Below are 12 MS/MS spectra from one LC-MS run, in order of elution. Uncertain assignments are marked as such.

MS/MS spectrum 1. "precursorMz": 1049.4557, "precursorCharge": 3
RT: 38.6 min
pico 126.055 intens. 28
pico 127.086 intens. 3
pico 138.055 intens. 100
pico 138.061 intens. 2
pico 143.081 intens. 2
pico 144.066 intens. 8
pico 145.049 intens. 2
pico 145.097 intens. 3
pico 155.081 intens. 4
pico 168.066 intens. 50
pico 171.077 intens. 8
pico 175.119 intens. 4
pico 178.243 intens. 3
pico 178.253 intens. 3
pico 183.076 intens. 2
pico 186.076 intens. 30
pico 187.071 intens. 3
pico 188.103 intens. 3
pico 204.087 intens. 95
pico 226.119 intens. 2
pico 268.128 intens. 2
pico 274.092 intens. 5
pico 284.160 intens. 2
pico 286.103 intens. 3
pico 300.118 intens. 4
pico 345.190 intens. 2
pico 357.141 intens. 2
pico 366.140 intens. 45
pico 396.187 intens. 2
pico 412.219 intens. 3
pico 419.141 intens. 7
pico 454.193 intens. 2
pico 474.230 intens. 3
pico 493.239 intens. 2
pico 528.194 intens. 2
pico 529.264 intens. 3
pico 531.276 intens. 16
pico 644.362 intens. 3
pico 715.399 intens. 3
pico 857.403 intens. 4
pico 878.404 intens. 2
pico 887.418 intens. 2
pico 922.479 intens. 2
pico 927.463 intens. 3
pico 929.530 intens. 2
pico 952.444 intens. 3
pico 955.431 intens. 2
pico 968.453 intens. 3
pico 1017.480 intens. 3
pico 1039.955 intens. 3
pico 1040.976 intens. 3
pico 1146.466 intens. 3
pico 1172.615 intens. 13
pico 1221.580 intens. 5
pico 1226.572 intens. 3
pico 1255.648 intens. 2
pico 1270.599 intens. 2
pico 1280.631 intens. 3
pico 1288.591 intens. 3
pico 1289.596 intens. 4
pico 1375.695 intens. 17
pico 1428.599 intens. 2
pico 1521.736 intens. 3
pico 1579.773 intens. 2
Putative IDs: {"NETLALPAESK with an N-glycan of about 1972 Da, composition not settled, taking the precursor as the M+2 isotope peak": "good"}
Fragment ions: 138.055 oxonium HexNAc fragment, 144.066 oxonium HexNAc fragment, 168.066 oxonium HexNAc-2H2O, 186.076 oxonium HexNAc-H2O, 204.087 oxonium HexNAc, 366.140 oxonium HexHexNAc, 528.194 oxonium Hex2HexNAc, 529.264 b5, 531.276 y5, 644.362 y6, 715.399 y7, 929.530 y9, 1172.615 Y0, 1375.695 Y1

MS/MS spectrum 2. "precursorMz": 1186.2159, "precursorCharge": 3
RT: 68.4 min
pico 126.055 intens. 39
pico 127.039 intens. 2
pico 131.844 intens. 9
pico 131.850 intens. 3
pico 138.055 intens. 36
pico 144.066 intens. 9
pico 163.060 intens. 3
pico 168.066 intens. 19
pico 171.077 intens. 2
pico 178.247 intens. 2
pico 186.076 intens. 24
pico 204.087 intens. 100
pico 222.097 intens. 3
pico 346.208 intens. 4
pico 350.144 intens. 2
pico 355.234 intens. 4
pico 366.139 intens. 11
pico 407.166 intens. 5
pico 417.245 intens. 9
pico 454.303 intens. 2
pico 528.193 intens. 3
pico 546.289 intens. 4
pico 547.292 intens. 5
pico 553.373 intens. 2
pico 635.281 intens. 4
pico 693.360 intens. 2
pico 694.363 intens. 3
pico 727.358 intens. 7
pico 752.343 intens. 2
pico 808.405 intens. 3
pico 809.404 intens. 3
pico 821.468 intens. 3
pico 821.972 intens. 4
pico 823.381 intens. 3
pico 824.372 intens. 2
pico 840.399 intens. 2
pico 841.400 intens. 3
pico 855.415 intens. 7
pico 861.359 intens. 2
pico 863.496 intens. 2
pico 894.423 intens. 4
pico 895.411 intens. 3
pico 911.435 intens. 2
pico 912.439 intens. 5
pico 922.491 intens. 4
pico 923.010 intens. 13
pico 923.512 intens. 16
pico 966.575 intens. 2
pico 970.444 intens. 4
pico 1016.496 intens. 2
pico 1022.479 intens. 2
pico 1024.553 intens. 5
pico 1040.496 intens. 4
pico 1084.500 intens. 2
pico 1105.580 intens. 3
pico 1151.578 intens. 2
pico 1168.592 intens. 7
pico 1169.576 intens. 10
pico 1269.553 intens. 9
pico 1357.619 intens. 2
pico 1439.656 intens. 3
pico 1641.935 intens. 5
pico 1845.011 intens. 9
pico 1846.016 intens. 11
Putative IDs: {"LLQVVYLHSNNITK, glycosylated (about 1915 Da of glycan, composition uncertain)": "good"}
Fragment ions: 138.055 oxonium HexNAc fragment, 144.066 oxonium HexNAc fragment, 168.066 oxonium HexNAc-2H2O, 186.076 oxonium HexNAc-H2O, 204.087 oxonium HexNAc, 355.234 b3, 366.139 oxonium HexHexNAc, 454.303 b4, 528.193 oxonium Hex2HexNAc, 553.373 b5, 821.468 Y0++, 821.972 Y0++ isotope, 923.010 Y1++, 923.512 Y1++ isotope, 966.575 b8, 1024.553 Y2++, 1105.580 Y3++, 1641.935 Y0, 1845.011 Y1, 1846.016 Y1 isotope

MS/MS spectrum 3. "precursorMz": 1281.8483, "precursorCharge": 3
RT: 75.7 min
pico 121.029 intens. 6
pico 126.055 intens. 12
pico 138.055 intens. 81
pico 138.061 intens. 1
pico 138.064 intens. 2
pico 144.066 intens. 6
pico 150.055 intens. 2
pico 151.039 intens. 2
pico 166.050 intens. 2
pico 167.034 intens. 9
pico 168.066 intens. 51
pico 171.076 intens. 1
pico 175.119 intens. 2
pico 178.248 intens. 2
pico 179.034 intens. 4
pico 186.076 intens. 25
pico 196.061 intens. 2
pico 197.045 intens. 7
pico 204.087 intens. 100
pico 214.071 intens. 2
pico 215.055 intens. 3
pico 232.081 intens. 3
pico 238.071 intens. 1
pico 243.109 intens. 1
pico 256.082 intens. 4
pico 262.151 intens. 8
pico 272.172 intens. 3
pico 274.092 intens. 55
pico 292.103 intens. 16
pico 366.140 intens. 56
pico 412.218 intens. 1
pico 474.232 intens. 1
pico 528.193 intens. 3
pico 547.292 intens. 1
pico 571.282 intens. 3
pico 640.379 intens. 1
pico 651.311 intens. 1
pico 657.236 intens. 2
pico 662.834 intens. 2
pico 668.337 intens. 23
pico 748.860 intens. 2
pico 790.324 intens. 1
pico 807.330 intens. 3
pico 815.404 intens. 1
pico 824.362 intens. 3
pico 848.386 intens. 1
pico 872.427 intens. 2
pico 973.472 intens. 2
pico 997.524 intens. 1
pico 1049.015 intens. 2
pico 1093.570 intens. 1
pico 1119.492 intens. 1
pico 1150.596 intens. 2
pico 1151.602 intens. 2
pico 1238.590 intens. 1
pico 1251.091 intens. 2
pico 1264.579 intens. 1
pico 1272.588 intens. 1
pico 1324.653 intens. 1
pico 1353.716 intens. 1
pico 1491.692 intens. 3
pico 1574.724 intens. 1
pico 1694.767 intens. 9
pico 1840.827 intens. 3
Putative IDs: {"FEN(HexNAc4Hex5Fuc1NeuAc2)QTGFPPPDSR at M+1": "good"}
From protein: Versican core protein (VCAN, P13611)
Residues whose order the peaks leave open: F1-Q4, P10-D11
Fragment ions: 138.055 oxonium HexNAc fragment, 144.066 oxonium HexNAc fragment, 168.066 oxonium HexNAc-2H2O, 175.119 y1, 186.076 oxonium HexNAc-H2O, 204.087 oxonium HexNAc, 243.109 int(NQ), 262.151 y2, 274.092 oxonium NeuAc-H2O, 292.103 oxonium NeuAc, 366.140 oxonium HexHexNAc, 474.232 y4, 528.193 oxonium Hex2HexNAc, 571.282 y5, 651.311 y6-NH3, 657.236 oxonium HexHexNAcNeuAc, 668.337 y6, 807.330 b7-NH3, 815.404 y7, 824.362 b7, 872.427 y8, 973.472 y9, 1491.692 Y0, 1694.767 Y1, 1840.827 Y1+Fuc

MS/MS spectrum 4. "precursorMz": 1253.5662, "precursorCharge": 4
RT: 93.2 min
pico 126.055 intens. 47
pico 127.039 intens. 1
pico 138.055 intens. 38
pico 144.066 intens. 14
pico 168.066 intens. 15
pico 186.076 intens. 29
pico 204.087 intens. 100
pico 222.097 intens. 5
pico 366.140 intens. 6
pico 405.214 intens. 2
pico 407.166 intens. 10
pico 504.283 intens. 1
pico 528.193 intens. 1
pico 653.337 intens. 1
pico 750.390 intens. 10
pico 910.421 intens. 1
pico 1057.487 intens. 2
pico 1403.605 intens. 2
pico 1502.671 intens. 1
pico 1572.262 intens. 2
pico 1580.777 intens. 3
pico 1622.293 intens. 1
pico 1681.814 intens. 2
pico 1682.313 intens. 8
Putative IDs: no reliable match

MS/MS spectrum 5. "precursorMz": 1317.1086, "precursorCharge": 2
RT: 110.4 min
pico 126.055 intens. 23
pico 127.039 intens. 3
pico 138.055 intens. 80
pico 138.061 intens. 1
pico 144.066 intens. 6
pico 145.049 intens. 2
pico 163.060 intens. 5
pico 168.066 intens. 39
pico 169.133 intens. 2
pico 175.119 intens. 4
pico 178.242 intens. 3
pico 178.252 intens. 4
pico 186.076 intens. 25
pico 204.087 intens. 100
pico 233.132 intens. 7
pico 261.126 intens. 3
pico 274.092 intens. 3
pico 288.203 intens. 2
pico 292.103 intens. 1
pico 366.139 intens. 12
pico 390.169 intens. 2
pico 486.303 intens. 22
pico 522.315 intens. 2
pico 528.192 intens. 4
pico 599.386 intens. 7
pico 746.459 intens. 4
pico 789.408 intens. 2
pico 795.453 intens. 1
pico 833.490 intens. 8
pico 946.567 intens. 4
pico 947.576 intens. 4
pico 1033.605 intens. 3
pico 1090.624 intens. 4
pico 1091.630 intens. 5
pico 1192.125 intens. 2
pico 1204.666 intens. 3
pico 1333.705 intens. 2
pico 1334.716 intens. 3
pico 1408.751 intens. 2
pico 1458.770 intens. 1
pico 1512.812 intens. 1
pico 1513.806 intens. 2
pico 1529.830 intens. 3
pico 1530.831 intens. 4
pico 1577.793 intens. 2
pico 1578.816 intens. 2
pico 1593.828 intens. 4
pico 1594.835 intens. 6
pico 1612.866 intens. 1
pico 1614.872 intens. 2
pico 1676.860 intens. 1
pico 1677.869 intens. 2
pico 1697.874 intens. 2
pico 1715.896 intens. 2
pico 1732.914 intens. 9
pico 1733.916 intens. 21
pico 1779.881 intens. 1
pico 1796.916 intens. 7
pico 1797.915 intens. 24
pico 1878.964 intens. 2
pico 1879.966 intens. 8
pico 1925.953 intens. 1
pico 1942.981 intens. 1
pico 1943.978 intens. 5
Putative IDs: {"M(ox)IENGSLSFLPTLR plus an N-glycan near 1038 Da; its composition is open, taking the precursor as the M+1 isotope peak": "good"}
Fragment ions: 138.055 oxonium HexNAc fragment, 144.066 oxonium HexNAc fragment, 168.066 oxonium HexNAc-2H2O, 175.119 y1, 186.076 oxonium HexNAc-H2O, 204.087 oxonium HexNAc, 233.132 a2, 261.126 b2, 288.203 y2, 366.139 oxonium HexHexNAc, 390.169 b3, 486.303 y4, 528.192 oxonium Hex2HexNAc, 599.386 y5, 746.459 y6, 833.490 y7, 946.567 y8, 947.576 y8 isotope, 1033.605 y9, 1090.624 y10, 1204.666 y11, 1333.705 y12, 1593.828 Y0, 1594.835 Y0 isotope, 1796.916 Y1, 1942.981 Y1+Fuc

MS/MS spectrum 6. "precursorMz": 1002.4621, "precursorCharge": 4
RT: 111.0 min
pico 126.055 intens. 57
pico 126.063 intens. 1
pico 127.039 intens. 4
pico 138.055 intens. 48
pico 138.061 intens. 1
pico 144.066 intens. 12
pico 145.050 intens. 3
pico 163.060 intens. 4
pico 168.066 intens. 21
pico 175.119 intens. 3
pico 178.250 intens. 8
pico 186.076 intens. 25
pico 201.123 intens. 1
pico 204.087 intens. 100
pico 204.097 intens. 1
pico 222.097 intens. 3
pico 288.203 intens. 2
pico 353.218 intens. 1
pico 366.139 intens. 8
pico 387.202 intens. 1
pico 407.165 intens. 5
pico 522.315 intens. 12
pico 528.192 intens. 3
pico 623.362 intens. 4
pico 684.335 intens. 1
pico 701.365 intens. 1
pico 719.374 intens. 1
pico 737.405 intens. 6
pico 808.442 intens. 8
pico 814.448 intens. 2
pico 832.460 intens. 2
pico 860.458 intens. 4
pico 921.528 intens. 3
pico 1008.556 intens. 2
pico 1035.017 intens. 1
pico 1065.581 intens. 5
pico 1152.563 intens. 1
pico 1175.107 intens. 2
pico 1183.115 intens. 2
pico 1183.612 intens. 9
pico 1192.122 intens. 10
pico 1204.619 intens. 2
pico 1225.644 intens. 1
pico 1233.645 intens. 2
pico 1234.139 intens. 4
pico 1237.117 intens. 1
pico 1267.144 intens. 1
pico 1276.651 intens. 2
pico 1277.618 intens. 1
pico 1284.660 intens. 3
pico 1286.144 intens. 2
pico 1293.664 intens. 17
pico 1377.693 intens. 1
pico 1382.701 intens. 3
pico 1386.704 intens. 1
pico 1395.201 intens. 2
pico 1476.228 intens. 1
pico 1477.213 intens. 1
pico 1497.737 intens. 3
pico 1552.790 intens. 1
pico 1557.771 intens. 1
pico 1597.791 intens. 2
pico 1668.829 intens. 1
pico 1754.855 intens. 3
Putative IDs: {"LGLSFNSISAVDN(HexNAc4Hex5)GSLANTPHLR at M+1": "good"}
From protein: Decorin (DCN, P07585)
Residues whose order the peaks leave open: L1-S7, S9-D12, P20-H21
Fragment ions: 138.055 oxonium HexNAc fragment, 144.066 oxonium HexNAc fragment, 168.066 oxonium HexNAc-2H2O, 175.119 y1, 186.076 oxonium HexNAc-H2O, 201.123 int(LS), 204.087 oxonium HexNAc, 288.203 y2, 353.218 b4-H2O, 366.139 oxonium HexHexNAc, 522.315 y4, 528.192 oxonium Hex2HexNAc, 623.362 y5, 701.365 b7-H2O, 719.374 b7, 737.405 y6, 808.442 y7, 814.448 b8-H2O, 832.460 b8, 921.528 y8, 1008.556 y9, 1065.581 y10, 1192.122 Y0++, 1204.619 b12, 1277.618 y12-NH3, 1293.664 Y1++, 1395.201 Y2++, 1476.228 Y3++

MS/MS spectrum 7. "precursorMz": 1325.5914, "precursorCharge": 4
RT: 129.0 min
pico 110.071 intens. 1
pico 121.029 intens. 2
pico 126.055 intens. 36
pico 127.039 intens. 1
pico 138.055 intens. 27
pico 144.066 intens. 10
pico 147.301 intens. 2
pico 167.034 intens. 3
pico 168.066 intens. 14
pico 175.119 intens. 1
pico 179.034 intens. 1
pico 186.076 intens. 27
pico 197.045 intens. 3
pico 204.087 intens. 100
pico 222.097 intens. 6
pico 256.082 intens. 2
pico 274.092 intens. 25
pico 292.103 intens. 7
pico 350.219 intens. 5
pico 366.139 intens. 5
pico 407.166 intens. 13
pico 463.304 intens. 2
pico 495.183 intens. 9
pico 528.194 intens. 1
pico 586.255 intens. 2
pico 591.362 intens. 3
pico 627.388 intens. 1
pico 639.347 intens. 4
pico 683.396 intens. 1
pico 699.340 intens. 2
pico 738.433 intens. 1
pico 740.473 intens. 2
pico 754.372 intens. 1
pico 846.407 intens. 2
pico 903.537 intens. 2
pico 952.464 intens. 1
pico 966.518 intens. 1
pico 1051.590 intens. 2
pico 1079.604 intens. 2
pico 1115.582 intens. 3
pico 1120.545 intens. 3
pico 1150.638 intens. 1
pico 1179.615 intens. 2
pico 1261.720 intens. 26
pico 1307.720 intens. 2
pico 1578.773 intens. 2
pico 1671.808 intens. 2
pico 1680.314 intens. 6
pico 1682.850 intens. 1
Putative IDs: {"VIHLQFNNIASITDDTFC(cam)KANDTSYIR plus an N-glycan near 2143 Da; its composition is open": "good"}
Fragment ions: 110.071 immonium H, 138.055 oxonium HexNAc fragment, 144.066 oxonium HexNAc fragment, 168.066 oxonium HexNAc-2H2O, 175.119 y1, 186.076 oxonium HexNAc-H2O, 204.087 oxonium HexNAc, 350.219 b3, 366.139 oxonium HexHexNAc, 463.304 b4, 528.194 oxonium Hex2HexNAc, 591.362 b5, 639.347 y5, 738.433 b6, 754.372 y6, 966.518 b8, 1079.604 b9, 1120.545 Y1+++, 1150.638 b10, 1578.773 Y0++, 1680.314 Y1++

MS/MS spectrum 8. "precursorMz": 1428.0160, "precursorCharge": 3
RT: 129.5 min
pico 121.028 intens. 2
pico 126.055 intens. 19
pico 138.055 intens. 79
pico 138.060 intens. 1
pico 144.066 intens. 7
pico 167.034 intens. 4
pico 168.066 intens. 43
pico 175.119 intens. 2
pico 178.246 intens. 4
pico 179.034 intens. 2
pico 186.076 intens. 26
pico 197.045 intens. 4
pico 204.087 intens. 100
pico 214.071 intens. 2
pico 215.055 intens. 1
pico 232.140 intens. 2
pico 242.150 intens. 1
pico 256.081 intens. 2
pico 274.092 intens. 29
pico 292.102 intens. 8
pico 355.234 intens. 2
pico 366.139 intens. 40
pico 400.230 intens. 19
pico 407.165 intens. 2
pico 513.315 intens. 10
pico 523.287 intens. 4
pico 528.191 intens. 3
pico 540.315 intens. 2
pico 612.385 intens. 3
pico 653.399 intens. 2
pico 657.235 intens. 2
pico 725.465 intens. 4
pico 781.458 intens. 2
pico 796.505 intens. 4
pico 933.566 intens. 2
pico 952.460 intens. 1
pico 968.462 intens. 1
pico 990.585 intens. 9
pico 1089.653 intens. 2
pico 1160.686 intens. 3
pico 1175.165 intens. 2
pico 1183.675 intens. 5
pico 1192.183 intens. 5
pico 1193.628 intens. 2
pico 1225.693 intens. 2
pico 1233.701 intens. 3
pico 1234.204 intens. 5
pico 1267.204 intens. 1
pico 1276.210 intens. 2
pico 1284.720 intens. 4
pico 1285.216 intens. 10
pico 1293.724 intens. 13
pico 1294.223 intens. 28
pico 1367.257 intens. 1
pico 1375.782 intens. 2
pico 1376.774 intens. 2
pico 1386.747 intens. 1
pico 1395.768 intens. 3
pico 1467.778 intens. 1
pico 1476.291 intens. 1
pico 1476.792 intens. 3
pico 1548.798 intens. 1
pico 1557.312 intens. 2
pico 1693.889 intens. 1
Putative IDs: {"QLINALQINNTAVGHALVLPAGR, glycosylated (about 1899 Da of glycan, composition uncertain)": "good"}
Fragment ions: 138.055 oxonium HexNAc fragment, 144.066 oxonium HexNAc fragment, 168.066 oxonium HexNAc-2H2O, 175.119 y1, 186.076 oxonium HexNAc-H2O, 204.087 oxonium HexNAc, 232.140 y2, 242.150 b2, 355.234 b3, 366.139 oxonium HexHexNAc, 400.230 y4, 513.315 y5, 523.287 b5-NH3, 528.191 oxonium Hex2HexNAc, 540.315 b5, 612.385 y6, 653.399 b6, 725.465 y7, 781.458 b7, 796.505 y8, 933.566 y9, 990.585 y10, 1089.653 y11, 1160.686 y12, 1192.183 Y0++, 1293.724 Y1++, 1294.223 Y1++ isotope, 1375.782 y14, 1376.774 y14 isotope, 1476.291 Y3++, 1476.792 Y3++ isotope, 1557.312 Y4++

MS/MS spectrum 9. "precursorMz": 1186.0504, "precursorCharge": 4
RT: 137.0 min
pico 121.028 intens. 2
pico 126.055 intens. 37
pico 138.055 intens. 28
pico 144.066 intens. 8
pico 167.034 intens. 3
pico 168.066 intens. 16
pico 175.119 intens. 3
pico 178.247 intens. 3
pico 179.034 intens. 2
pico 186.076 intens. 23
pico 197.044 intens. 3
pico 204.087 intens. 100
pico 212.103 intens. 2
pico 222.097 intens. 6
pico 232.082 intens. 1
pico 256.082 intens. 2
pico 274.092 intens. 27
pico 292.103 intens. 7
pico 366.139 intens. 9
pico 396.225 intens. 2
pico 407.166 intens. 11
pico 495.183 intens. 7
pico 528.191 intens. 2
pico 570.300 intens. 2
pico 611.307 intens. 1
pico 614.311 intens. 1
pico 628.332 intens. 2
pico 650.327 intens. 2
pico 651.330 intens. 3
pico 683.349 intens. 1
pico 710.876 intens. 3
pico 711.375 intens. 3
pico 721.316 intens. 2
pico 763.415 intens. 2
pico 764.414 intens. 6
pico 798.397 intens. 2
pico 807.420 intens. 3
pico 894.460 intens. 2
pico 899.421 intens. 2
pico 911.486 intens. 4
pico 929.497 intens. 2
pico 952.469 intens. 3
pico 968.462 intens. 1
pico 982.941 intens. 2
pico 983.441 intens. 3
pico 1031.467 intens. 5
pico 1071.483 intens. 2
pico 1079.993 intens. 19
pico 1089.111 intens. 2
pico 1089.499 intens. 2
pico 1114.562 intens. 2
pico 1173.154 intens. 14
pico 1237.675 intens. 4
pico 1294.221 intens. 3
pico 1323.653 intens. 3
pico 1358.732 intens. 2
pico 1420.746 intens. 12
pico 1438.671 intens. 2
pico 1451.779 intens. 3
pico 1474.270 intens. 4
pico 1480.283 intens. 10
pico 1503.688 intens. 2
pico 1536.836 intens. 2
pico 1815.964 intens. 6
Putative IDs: unknown

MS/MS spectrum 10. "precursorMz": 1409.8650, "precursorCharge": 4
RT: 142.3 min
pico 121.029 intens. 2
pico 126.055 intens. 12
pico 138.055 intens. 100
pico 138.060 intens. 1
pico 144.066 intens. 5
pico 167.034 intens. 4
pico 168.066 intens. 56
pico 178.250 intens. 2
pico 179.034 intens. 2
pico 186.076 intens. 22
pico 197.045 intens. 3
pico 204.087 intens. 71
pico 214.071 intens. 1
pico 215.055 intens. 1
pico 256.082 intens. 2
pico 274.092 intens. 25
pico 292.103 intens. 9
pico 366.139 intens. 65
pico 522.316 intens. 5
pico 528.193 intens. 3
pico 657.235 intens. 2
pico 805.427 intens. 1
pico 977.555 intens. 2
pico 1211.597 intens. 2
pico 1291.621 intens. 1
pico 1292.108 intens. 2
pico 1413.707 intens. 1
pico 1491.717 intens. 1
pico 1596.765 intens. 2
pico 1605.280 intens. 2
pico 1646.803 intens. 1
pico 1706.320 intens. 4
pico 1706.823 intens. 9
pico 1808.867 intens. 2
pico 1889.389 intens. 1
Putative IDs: none found

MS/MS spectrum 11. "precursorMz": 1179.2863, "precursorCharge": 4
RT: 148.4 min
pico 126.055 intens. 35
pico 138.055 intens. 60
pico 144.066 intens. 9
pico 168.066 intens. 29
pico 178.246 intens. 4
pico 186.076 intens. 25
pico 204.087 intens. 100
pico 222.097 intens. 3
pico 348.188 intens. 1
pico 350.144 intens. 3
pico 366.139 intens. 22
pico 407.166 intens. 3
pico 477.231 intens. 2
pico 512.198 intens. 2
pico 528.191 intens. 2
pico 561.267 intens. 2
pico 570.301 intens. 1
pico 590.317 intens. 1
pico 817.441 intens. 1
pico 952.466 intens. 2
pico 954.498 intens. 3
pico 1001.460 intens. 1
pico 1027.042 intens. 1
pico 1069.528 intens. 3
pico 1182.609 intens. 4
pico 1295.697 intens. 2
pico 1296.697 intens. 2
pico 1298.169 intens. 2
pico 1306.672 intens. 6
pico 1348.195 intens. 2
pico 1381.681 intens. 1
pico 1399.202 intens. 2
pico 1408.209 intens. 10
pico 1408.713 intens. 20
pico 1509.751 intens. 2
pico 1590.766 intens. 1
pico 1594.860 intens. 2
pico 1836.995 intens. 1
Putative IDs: {"AFENVTDLQWLILDHNLLENSK carrying about 2102 Da of N-glycan of unsettled composition": "good"}
Fragment ions: 138.055 oxonium HexNAc fragment, 144.066 oxonium HexNAc fragment, 168.066 oxonium HexNAc-2H2O, 186.076 oxonium HexNAc-H2O, 204.087 oxonium HexNAc, 348.188 y3, 366.139 oxonium HexHexNAc, 477.231 y4, 512.198 oxonium HexHexNAcFuc, 528.191 oxonium Hex2HexNAc, 561.267 b5, 590.317 y5, 817.441 y7, 954.498 y8, 1001.460 b9-NH3, 1069.528 y9, 1182.609 y10, 1295.697 y11, 1296.697 y11 isotope, 1306.672 Y0++, 1408.209 Y1++, 1408.713 Y1++ isotope, 1509.751 Y2++, 1590.766 Y3++, 1594.860 y13

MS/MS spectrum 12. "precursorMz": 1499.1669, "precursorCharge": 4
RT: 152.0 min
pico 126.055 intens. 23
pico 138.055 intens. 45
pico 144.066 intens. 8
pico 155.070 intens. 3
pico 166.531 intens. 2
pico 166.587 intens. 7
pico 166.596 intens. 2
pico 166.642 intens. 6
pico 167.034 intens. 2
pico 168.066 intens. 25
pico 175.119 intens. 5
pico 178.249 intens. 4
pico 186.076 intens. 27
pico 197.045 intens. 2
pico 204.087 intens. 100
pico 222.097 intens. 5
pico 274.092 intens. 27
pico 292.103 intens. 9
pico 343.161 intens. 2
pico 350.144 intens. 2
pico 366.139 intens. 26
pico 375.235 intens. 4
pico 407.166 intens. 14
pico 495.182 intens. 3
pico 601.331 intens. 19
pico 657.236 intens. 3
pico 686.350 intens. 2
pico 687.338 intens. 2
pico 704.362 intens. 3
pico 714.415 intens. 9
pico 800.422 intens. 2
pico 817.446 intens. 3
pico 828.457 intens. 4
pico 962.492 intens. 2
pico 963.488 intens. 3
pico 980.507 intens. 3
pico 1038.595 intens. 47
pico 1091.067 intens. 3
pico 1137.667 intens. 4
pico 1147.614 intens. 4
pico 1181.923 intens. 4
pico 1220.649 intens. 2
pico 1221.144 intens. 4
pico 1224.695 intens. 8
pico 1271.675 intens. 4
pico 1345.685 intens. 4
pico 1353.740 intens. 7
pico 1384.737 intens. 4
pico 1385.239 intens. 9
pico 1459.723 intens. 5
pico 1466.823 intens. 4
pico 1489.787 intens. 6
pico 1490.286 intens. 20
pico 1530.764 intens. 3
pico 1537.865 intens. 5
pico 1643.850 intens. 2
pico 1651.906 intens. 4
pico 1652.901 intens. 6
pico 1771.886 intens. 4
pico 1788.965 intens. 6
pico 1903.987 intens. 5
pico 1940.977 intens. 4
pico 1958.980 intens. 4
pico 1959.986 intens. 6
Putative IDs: no peptide assigned

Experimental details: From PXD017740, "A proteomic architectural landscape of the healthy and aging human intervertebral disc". Sampled organism(s): Homo sapiens. Proteins were proteolysed with trypsin. Instrument = Orbitrap Fusion Lumos; fragmentation = HCD.